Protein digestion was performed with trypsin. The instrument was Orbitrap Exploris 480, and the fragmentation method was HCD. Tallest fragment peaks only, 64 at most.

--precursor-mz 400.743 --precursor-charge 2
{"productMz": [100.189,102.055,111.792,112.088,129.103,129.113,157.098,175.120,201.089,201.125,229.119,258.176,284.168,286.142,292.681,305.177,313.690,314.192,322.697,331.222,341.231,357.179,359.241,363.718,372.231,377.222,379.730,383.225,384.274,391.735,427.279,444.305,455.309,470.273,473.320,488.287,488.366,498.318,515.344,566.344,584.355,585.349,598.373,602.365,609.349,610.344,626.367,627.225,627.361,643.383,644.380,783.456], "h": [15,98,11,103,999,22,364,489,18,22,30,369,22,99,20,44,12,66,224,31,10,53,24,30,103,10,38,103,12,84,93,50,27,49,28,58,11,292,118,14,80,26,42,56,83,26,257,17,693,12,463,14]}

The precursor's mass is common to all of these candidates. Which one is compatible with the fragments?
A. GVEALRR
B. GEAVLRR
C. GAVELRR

Choice A (GVEALRR).

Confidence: 99%
Labelled peaks: y1+ at 175.120 | y2+ at 331.222 | y3+ at 444.305 | y4+ at 515.344 | y4++ at 258.176 | y5+ at 644.380 | y5++ at 322.697 | y6++ at 372.231 | b2+ at 157.098 | b3+ at 286.142 | b4+ at 357.179 | b6+ at 626.367 | b6++ at 313.690 | y2-NH3+ at 314.192 | y3-NH3+ at 427.279 | y4-NH3+ at 498.318 | y5-NH3+ at 627.361 | y6-NH3++ at 363.718 | b6-NH3++ at 305.177 | a2+ at 129.103 | a6+ at 598.373 | prec-H2O++ at 391.735 | internal-EA at 201.089 | internal-VE-CO at 201.125 | internal-VE at 229.119 | internal-ALR at 341.231 | internal-EALR at 470.273 | immonium E at 102.055 | immonium R-NH3 at 112.088 | immonium R at 129.113